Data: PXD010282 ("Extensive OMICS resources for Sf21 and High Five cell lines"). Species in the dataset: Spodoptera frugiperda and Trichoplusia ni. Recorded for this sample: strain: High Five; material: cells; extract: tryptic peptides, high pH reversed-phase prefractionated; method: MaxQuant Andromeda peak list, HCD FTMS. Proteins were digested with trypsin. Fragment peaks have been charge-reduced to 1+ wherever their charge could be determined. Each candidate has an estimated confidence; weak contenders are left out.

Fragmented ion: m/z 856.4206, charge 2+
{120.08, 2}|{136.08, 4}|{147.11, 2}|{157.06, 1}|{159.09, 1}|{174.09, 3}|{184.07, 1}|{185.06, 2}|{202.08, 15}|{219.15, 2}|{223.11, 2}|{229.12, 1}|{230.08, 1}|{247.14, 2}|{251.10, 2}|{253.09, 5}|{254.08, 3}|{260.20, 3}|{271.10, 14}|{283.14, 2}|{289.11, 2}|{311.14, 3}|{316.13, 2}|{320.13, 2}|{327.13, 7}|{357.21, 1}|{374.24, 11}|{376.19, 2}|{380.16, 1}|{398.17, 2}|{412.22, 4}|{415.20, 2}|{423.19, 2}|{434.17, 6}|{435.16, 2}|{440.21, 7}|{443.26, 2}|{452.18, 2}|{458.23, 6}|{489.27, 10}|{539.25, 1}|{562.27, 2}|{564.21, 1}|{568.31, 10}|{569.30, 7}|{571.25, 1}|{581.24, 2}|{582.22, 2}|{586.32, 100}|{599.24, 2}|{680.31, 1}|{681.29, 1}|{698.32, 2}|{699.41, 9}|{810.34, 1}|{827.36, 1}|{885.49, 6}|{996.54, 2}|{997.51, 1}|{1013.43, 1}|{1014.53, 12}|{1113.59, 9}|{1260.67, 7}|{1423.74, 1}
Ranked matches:
1) NSSYFVEWIPN[Deamidated]NLK, confident
PTMs: deamidation on N11
Chemical formula: C80H114N18O24
Precursor error: +0.8 ppm
Backbone bonds with an ion: 12 of 13
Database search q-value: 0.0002
Order not shown by the fragments: N1-S2
Labelled peaks:
imm(F) 120.08
imm(Y) 136.08
y(1) 147.11
imm(W) 159.09
a(2) 174.09
b(2)-18 184.07
b(2)-17 185.06
b(2) 202.08
internal-FV-28 219.15
internal-SY-28 223.11
internal-VE 229.12
internal-N[Deamidated]N 230.08
internal-FV 247.14
internal-SY 251.10
y(2) 260.20
b(3)-18 271.10
internal-YF-28 283.14
b(3) 289.11
internal-YF 311.14
internal-EW 316.13
internal-PN[Deamidated]N 327.13
y(3)-17 357.21
y(3) 374.24
internal-FVE 376.19
internal-SYF-18 380.16
internal-SYF 398.17
internal-VEW 415.20
b(4)-18 434.17
internal-IPN[Deamidated]N 440.21
b(4) 452.18
y(4) 489.27
internal-YFVE 539.25
internal-FVEW 562.27
y(5)-17 569.30
a(5) 571.25
b(5)-18 581.24
b(5)-17 582.22
y(5) 586.32
b(5) 599.24
b(6)-17 681.29
b(6) 698.32
y(6) 699.41
b(7)-17 810.34
b(7) 827.36
y(7) 885.49
y(8)-17 997.51
b(8) 1013.43
y(8) 1014.53
y(9) 1113.59
y(10) 1260.67
y(11) 1423.74